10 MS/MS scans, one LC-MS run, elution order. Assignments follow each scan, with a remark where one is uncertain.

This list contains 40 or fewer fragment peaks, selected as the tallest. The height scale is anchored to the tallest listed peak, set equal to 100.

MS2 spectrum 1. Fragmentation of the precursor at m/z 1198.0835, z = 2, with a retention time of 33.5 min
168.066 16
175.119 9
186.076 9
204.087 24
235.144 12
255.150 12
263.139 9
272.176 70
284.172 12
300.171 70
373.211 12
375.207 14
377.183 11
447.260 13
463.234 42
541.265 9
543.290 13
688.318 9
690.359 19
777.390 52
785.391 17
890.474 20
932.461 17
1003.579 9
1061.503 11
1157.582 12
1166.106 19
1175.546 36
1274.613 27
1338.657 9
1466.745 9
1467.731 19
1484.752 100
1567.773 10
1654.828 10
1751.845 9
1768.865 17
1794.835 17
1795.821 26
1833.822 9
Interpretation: WIYVNSM(+15.99)PIVNEFNQSTAHK via the M+1 peak (95%)
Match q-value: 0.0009
Identified fragments: {"internal YV-CO": 235.144, "internal YV": 263.139, "a2": 272.176, "y2": 284.172, "b2": 300.171, "internal YVN": 377.183, "b3": 463.234, "y5": 543.290, "y7": 785.391, "y8": 932.461, "y9": 1061.503, "y10": 1175.546, "y11": 1274.613, "y13-H2O": 1466.745, "y13-NH3": 1467.731, "y13": 1484.752, "y15-CH4SO": 1654.828, "y16-CH4SO": 1768.865}

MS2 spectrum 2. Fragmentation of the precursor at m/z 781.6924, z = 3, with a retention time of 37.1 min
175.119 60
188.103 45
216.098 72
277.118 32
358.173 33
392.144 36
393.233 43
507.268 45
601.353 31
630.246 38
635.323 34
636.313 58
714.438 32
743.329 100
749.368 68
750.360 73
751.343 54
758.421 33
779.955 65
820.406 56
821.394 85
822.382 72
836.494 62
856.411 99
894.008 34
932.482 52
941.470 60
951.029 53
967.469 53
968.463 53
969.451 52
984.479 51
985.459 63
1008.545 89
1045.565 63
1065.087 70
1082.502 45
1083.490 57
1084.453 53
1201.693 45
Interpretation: FGQHC(+57.02)LIQFEDFANQ(+0.98)NAFR (45%); FGQHC(+57.02)LIQFEDFAN(+0.98)QNAFR (25%); FGQHC(+57.02)LIQ(+0.98)FEDFANQNAFR (10%); FGQHC(+57.02)LIQFEDFANQNAFR via the M+1 peak (5%)
Identified fragments (first sequence): {"y1": 175.119, "internal FED": 392.144, "y4": 507.268, "b5": 630.246, "y5": 636.313, "b6": 743.329, "y6": 750.360, "y7": 821.394, "b7": 856.411, "y8": 968.463, "b8": 984.479, "y9": 1083.490}

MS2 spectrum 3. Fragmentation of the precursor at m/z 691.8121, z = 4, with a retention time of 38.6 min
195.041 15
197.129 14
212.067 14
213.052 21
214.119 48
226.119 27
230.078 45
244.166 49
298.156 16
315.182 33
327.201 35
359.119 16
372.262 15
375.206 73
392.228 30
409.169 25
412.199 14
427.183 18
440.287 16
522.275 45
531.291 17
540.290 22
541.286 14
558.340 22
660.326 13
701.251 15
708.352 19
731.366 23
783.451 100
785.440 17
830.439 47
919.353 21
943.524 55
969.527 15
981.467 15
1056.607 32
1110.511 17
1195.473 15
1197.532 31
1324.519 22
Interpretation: DNQ(+0.98)IDFDDHAFAFEEWPQWKPK (85%); DN(+0.98)QIDFDDHAFAFEEWPQWKPK (5%)
Precursor error: -1.8 ppm
Identified fragments (first sequence): {"b2-H2O": 212.067, "b2-NH3": 213.052, "b2": 230.078, "y2": 244.166, "b3": 359.119, "y3": 372.262, "y6 2+": 392.228, "internal WPQ": 412.199, "internal PQWK": 540.290, "y4": 558.340, "y6": 783.451, "y7": 969.527}

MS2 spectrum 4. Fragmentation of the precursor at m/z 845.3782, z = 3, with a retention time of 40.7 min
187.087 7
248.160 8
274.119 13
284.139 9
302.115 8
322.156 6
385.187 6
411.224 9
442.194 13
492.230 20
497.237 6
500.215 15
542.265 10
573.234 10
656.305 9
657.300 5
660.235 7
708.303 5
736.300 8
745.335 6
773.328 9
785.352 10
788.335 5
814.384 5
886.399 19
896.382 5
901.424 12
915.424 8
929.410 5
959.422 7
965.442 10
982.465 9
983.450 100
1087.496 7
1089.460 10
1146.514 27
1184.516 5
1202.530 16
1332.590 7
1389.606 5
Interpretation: DWKPWTDC(+57.02)LWYPTQ(+0.98)NMYTK (75%); DWKPWTDC(+57.02)LWYPTQN(+0.98)MYTK (25%)
Identified fragments (first sequence): {"y2": 248.160, "a2": 274.119, "internal PW": 284.139, "b2": 302.115, "internal PWT": 385.187, "y3": 411.224, "internal PTQ(+0.98)N": 442.194, "y8 2+": 492.230, "internal PWTD": 500.215, "y4": 542.265, "internal PTQ(+0.98)NM": 573.234, "y5": 656.305, "internal PTQ(+0.98)NMY": 736.300, "internal PWTDC(+57.02)L": 773.328, "y6": 785.352, "b6": 814.384, "y7": 886.399, "a7": 901.424, "b7": 929.410, "y8-H2O": 965.442, "y8": 983.450, "y9": 1146.514, "b9-H2O": 1184.516, "b9": 1202.530, "y10": 1332.590}

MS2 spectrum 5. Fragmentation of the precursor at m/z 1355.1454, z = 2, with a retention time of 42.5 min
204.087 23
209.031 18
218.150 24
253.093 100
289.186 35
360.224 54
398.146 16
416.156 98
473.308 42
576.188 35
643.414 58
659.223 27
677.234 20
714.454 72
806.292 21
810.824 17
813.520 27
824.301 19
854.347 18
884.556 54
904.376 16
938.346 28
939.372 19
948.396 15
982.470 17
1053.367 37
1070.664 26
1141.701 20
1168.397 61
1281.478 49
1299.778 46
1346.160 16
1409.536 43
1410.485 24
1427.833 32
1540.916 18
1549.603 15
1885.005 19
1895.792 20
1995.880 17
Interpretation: DHYC(+57.02)TFNDDIQGTASVAVAGLLAAAK via the M+1 peak (99%)
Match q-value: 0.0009
Identified fragments: {"y2": 218.150, "b2": 253.093, "y3": 289.186, "y4": 360.224, "b3-H2O": 398.146, "b3": 416.156, "y5": 473.308, "b4": 576.188, "y7": 643.414, "b5-H2O": 659.223, "b5": 677.234, "y8": 714.454, "b6-H2O": 806.292, "b14-H2O 2+": 810.824, "y9": 813.520, "b6": 824.301, "b15-H2O 2+": 854.347, "y10": 884.556, "b16-NH3 2+": 904.376, "b7": 938.346, "b17 2+": 948.396, "b8": 1053.367, "y12": 1070.664, "y13": 1141.701, "b9": 1168.397, "b10": 1281.478, "y15": 1299.778, "precursor-NH3 2+": 1346.160, "b11": 1409.536, "y16": 1427.833, "y17": 1540.916, "b13-H2O": 1549.603, "y20": 1885.005, "b17": 1895.792}

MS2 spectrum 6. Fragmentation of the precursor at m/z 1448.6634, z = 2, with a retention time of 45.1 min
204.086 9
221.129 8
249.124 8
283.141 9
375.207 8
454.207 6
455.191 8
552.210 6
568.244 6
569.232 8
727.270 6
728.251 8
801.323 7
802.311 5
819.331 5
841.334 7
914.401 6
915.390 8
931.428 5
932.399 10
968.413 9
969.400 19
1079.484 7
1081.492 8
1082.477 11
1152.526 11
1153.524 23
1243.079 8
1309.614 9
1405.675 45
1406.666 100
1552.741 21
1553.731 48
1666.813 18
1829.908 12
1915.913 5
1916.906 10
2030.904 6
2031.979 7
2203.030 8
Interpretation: TFYPGQGNN(+0.98)SYIFPGVALGAIC(+57.02)C(+57.02)MTR via the M+1 peak (40%); TFYPGQGN(+0.98)NSYIFPGVALGAIC(+57.02)C(+57.02)MTR via the M+1 peak (35%); TFYPGQ(+0.98)GNNSYIFPGVALGAIC(+57.02)C(+57.02)MTR via the M+1 peak (10%); TFYPGQGNNSYIFPGVALGAIC(+57.02)C(+57.02)MTR via the M+2 peak (5%)
Identified fragments (first sequence): {"a2": 221.129, "b2": 249.124, "internal PGQ": 283.141, "internal PGQGN": 454.207, "internal PGQGNN(+0.98)": 569.232, "y5": 727.270, "y8": 968.413, "y9": 1081.492, "y10": 1152.526, "y10 13C": 1153.524, "y13": 1405.675, "y14": 1552.741, "y17": 1915.913, "y17 13C": 1916.906}

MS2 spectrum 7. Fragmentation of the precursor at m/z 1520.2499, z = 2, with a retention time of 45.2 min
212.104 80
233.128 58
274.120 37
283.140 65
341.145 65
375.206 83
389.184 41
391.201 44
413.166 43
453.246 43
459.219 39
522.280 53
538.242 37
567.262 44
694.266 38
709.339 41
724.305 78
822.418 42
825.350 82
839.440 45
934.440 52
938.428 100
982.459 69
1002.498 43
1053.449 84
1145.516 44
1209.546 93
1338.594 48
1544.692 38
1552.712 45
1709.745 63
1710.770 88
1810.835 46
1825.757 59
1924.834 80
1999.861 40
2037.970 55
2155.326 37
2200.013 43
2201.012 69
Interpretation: AALMGPANIYIVDGSVQEGVDITGEMMEK via the M+1 peak (55%); AALMGPANIYIVDGSVQ(+0.98)EGVDITGEMMEK (35%)
Identified fragments (first sequence): {"internal PAN": 283.140, "y3-H2O": 389.184, "y4": 538.242, "b8-NH3": 709.339, "y6": 724.305, "b9-NH3": 822.418, "y7": 825.350, "b9": 839.440, "y8": 938.428, "b10": 1002.498, "y9": 1053.449, "y11": 1209.546, "y12": 1338.594, "y16": 1709.745, "y20": 2200.013, "y20 13C": 2201.012}

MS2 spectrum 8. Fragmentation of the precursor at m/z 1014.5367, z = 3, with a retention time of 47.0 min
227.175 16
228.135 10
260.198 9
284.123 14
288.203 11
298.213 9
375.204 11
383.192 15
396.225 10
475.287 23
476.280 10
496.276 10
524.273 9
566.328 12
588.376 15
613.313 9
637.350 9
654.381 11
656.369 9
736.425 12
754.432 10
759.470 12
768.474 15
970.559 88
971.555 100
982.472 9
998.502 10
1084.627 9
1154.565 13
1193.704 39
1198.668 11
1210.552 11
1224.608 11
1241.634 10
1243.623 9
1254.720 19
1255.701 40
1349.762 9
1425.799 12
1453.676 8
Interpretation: LIAENLVEDGSTLQMGIGN(+0.98)IPDAVLSQLK via the M+2 peak (90%)
Identified fragments: {"b2": 227.175, "internal NL": 228.135, "y2": 260.198, "internal PDA": 284.123, "b3": 298.213, "internal GN(+0.98)IP": 383.192, "y4": 475.287, "internal PDAVL": 496.276, "b5-NH3": 524.273, "y5": 588.376, "b6-NH3": 637.350, "b6": 654.381, "b7-NH3": 736.425, "y9": 970.559, "y9 13C": 971.555, "y11": 1198.668, "b12-H2O": 1224.608, "y24-NH3 2+": 1241.634, "y12": 1255.701, "y14": 1425.799}

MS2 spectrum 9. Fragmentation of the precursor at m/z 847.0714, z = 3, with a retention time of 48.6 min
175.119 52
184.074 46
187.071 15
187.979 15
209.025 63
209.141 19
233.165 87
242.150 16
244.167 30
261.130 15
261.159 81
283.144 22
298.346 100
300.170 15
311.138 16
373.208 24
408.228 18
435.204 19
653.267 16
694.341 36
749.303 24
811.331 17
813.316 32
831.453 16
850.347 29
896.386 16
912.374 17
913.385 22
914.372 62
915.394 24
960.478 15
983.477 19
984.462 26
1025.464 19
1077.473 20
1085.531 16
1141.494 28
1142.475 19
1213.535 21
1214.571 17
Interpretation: FLFYGAGEASIGIANLTC(+57.02)M(+15.99)AMER via the M+1 peak (80%)
Identified fragments: {"y1": 175.119, "a2": 233.165, "internal GIA": 242.150, "b2": 261.159, "b3": 408.228, "y3": 435.204, "y5": 653.267, "y6": 813.316, "y19 2+": 984.462, "b10-H2O": 1025.464, "y9": 1141.494}

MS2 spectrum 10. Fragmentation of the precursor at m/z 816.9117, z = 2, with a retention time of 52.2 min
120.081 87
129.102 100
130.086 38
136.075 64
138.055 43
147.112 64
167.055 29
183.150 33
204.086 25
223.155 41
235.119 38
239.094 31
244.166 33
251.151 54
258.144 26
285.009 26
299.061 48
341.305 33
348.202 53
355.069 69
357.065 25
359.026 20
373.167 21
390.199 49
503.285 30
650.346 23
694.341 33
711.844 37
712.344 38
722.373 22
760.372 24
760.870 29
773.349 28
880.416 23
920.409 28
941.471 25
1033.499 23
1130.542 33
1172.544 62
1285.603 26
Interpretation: LPHLGC(+71.04)GYAFINEK (75%)
Identified fragments: {"imm(F)": 120.081, "y1-H2O": 129.102, "y1-NH3": 130.086, "imm(Y)": 136.075, "y1": 147.112, "a2": 183.150, "internal HL-CO": 223.155, "internal PH": 235.119, "internal HL": 251.151, "y2-H2O": 258.144, "b3": 348.202, "y3-NH3": 373.167, "y3": 390.199, "y4": 503.285, "y5": 650.346, "y12 2+": 711.844, "y12 2+ 13C": 712.344, "y13 2+": 760.372, "y13 2+ 13C": 760.870, "y8": 941.471, "b10": 1130.542, "y10": 1172.544}

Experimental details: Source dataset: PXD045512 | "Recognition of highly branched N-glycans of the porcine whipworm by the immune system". The sample material stems from Trichuris suis. SDS-PAGE band excised, reduced, alkylated, in-gel trypsin digestion; nano-LC on Acclaim PepMap C18 (25 cm) with acetonitrile/formic acid gradient; Q Exactive HF Orbitrap, positive mode, top-10 HCD data-dependent acquisition. Proteins were digested with trypsin.